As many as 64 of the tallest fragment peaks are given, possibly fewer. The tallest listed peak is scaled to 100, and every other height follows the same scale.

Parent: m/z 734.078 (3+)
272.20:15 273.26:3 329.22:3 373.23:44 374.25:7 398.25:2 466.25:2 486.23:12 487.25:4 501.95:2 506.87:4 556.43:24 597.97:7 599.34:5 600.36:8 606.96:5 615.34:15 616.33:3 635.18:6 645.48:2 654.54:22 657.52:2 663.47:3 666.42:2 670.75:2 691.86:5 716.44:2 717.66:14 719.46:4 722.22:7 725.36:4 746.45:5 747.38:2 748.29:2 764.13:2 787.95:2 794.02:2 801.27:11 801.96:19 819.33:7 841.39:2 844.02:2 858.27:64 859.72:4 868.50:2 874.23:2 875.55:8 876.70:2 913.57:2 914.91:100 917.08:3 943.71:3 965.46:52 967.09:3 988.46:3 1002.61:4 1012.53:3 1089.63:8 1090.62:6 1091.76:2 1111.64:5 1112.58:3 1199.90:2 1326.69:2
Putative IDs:
- [TMT6plex]-ASGGLPEGNVTIEFLITPR 0.99
Mods: a TMT 6/10/11-plex tag on the N-terminus | Calculated monoisotopic mass: 2199.2102 Da | Matched intensity: 75% | Protein's organism: Paratrimastix pyriformis | Precursor neutral mass: 2199.212 Da | Order not fixed by the main ion series: A1-L5, P6-E7, G8-N9, P18-R19
Peak assignments:
* 272.20 = y2+
* 373.23 = y3+
* 374.25 = y3+ 13C
* 486.23 = y4+
* 487.25 = y4+ 13C
* 506.87 = b9++
* 556.43 = b10++
* 599.34 = y5+
* 606.96 = b11++
* 615.34 = b5+
* 616.33 = b5+ 13C
* 654.54 = b12-H2O++
* 663.47 = b12++
* 746.45 = y6+
* 747.38 = y6+ 13C
* 801.27 = b14++
* 841.39 = b7+
* 858.27 = b15++
* 875.55 = y7+
* 876.70 = y7+ 13C
* 914.91 = b16++
* 965.46 = b17++
* 1012.53 = b9+
* 1089.63 = y9+
* 1090.62 = y9+ 13C
* 1111.64 = b10+
* 1112.58 = b10+ 13C

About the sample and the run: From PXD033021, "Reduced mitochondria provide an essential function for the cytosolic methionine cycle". Organism(s): Paratrimastix pyriformis. Recorded for this sample: material: cells; tmt channels: differential centrifugation subcellular fractions (LOPIT). Cleaved with trypsin. Fragment spectra were generated by CID and measured on Orbitrap Fusion. Low-resolution MS/MS; allow 0.5 m/z on fragment masses.